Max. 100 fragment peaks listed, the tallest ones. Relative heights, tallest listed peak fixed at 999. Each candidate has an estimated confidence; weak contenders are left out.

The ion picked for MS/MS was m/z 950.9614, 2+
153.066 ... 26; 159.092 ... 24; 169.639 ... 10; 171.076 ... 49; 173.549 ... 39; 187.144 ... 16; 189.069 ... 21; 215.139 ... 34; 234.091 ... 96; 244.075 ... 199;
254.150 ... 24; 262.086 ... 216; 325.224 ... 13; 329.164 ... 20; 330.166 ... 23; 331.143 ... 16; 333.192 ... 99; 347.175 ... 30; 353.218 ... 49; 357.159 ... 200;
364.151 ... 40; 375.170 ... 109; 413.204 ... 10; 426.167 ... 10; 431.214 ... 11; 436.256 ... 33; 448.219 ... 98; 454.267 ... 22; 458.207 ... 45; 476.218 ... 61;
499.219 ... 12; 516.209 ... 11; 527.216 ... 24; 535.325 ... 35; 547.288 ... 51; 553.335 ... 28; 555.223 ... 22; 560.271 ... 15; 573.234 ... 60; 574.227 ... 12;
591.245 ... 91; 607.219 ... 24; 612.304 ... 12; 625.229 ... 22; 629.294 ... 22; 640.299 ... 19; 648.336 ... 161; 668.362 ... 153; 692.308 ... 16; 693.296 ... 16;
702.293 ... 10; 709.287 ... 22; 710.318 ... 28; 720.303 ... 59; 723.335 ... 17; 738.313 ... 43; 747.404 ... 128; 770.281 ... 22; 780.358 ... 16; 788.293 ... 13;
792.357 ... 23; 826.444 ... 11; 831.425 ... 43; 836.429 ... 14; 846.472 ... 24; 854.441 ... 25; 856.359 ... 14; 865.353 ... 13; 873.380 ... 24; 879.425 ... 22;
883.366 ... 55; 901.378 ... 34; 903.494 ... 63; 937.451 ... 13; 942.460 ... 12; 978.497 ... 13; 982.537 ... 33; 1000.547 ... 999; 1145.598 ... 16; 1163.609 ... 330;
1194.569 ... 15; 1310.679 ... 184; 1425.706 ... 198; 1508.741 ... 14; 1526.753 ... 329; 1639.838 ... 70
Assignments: 333.192 y2 +WK | 448.219 y3 +D | 547.288 y4 +V | 648.336 y5 +T | 747.404 y6 +V | 846.472 y7 +V | 903.494 y8 +G | 1000.547 y9 +P | 1163.609 y10 +Y | 1310.679 y11 +F | 1425.706 y12 +D | 1526.753 y13 +T | 1639.838 y14 +I | 262.086 b2 +C(+57.02)T | 375.170 b3 +I | 476.218 b4 +T | 591.245 b5 +D | 738.313 b6 +F | 901.378 b7 +Y | 982.537 y9-H2O | 1145.598 y10-H2O | 1508.741 y13-H2O | 244.075 b2-H2O | 357.159 b3-H2O | 458.207 b4-H2O | 573.234 b5-H2O | 720.303 b6-H2O | 883.366 b7-H2O | 234.091 a2 | 347.175 a3 | 710.318 a6 | 873.380 a7 | 187.144 int(TI-CO) | 215.139 int(TI) | 254.150 int(PGV) | 330.166 int(ITD) | 353.218 int(PGVV) | 364.151 int(TDF) | 426.167 int(DFY) | 431.214 int(TITD) | 454.267 int(PGVVT) | 527.216 int(TDFY) | 553.335 int(PGVVTV) | 159.092 immonium W
Candidates: {"C(+57.02)TITDFYPGVVTVDWK": 0.99}
Modifications: carbamidomethylation on C1; Calculated mass: 1899.9077 Da; Mass error: +0.3 ppm; Bonds covered: 13 of 15; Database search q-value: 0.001

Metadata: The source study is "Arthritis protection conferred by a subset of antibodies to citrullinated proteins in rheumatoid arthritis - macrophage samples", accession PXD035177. Organism of origin: Mus musculus. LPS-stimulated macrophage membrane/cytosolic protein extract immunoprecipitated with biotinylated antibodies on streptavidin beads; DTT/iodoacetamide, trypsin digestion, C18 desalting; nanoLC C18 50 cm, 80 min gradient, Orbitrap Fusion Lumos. Conditions of this sample: material: macrophage protein extract; treatment: LPS stimulation overnight; dose: 500 ng/ml LPS; extract: immunoprecipitation with biotinylated monoclonal antibody. Protein cleavage by trypsin. Spectra were acquired by HCD fragmentation; the instrument was Orbitrap Fusion Lumos.